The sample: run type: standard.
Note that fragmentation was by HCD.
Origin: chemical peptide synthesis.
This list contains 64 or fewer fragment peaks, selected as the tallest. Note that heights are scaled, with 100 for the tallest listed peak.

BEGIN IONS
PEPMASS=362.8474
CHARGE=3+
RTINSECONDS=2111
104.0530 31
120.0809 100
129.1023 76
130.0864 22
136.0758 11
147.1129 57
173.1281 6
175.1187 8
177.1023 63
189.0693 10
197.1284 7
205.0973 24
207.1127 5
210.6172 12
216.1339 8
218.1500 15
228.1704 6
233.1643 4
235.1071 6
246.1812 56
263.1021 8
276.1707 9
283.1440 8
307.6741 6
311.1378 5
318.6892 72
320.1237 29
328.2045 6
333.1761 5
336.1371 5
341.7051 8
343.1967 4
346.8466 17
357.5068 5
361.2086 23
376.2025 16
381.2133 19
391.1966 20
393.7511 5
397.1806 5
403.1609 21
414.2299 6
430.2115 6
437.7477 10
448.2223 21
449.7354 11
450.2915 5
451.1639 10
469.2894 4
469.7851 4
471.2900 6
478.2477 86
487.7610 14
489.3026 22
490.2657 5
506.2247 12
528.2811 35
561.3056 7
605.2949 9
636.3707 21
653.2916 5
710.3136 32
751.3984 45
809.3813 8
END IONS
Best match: MGFDFKDVK
Conf.: very high
Could also be: nothing close
Modifications: none
Formula: C50H75N11O14S
Calculated mass: 1085.5216 Da
Precursor mass error: -1.1 ppm
Order not fixed by the main ion series: none
Peak annotations:
120.0809 F immonium
478.2477 y8++
129.1023 y1-H2O+
318.6892 y5++
177.1023 internal GF-CO
147.1129 y1+
246.1812 y2+
751.3984 y6+
104.0530 M immonium
320.1237 internal GFD
205.0973 internal GF
361.2086 y3+
130.0864 y1-NH3+
489.3026 y4+
636.3707 y5+
391.1966 internal DFK
376.2025 y6++
506.2247 internal DFKD
449.7354 y7++
189.0693 b2+
451.1639 b4+
276.1707 internal FK
263.1021 internal FD
235.1071 internal FD-CO
471.2900 y4-H2O+
228.1704 y2-H2O+
490.2657 internal FKDV
336.1371 b3+
343.1967 y3-H2O+